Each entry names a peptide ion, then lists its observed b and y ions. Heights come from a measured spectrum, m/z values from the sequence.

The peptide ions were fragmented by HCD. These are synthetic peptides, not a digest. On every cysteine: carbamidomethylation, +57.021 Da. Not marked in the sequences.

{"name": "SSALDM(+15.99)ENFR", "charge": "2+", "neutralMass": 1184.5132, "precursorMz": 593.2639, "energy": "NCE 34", "Mz": [1011.456, 940.419, 827.335, 712.308, 565.273, 506.232, 474.219, 470.713, 436.230, 414.171, 359.193, 356.658, 322.187, 246.108, 175.119, 175.071], "h": [17, 34, 100, 38, 30, 1, 3, 10, 26, 6, 3, 4, 14, 36, 17, 24], "ion": ["y8", "y7", "y6", "y5", "y4", "y8 2+", "b5", "y7 2+", "y3", "y6 2+", "b4", "y5 2+", "y2", "b3", "y1", "b2"]}

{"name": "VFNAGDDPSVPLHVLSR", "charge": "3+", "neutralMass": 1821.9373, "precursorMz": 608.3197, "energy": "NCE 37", "Mz": [1391.728, 1334.706, 1219.679, 1104.652, 1007.600, 920.568, 821.499, 731.886, 724.446, 719.299, 696.367, 611.362, 610.343, 552.830, 504.303, 474.303, 460.787, 432.224, 411.253, 375.235, 362.727, 361.187, 306.185, 262.151, 247.144, 175.119], "h": [2, 1, 1, 23, 9, 6, 100, 1, 6, 1, 1, 13, 1, 11, 1, 11, 4, 1, 15, 9, 2, 7, 9, 4, 15, 4], "ion": ["y13", "y12", "y11", "y10", "y9", "y8", "y7", "y14 2+", "y6", "b7", "y13 2+", "y5", "y11 2+", "y10 2+", "y9 2+", "y4", "y8 2+", "b4", "y7 2+", "y3", "y6 2+", "b3", "y5 2+", "y2", "b2", "y1"]}

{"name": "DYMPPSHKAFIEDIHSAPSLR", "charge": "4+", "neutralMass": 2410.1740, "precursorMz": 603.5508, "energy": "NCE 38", "Mz": [1455.759, 1124.569, 880.500, 792.431, 767.416, 728.383, 668.022, 635.671, 630.357, 619.330, 562.788, 543.325, 498.267, 472.288, 440.754, 384.212, 288.203, 279.098, 175.119], "h": [7, 11, 13, 14, 39, 15, 26, 12, 100, 12, 6, 26, 8, 29, 20, 52, 12, 61, 54], "ion": ["y13", "y10", "y8", "y14 2+", "y7", "y13 2+", "y18 3+", "y17 3+", "y6", "y11 2+", "y10 2+", "y5", "y9 2+", "y4", "y8 2+", "y7 2+", "y2", "b2", "y1"]}

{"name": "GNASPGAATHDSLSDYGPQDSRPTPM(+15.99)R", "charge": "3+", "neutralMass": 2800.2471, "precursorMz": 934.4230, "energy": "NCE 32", "Mz": [1420.664, 1381.598, 1315.599, 1280.080, 1240.557, 1236.564, 1188.038, 1179.539, 1159.527, 1124.008, 1088.490, 1066.455, 1037.966, 979.423, 969.437, 911.923, 868.407, 864.396, 860.441, 811.865, 768.349, 727.337, 710.836, 691.303, 629.304, 626.289, 617.308, 600.793, 555.252, 484.215, 430.724, 419.207, 330.141, 243.109, 175.119, 172.072], "h": [10, 11, 3, 10, 3, 100, 19, 4, 9, 25, 27, 2, 31, 5, 27, 33, 5, 5, 25, 9, 4, 4, 65, 2, 7, 7, 11, 2, 8, 2, 51, 5, 34, 88, 15, 74], "ion": ["y12", "b15", "y25 2+", "y24 2+", "b25 2+", "y23 2+", "y22 2+", "b13", "y21 2+", "y20 2+", "y19 2+", "b12", "y18 2+", "b11", "y17 2+", "y16 2+", "y15 2+", "b10", "y7", "y14 2+", "y13 2+", "b9", "y12 2+", "b15 2+", "y11 2+", "b8", "y5", "y10 2+", "b7", "b6", "y7 2+", "y3", "b4", "b3", "y1", "b2"]}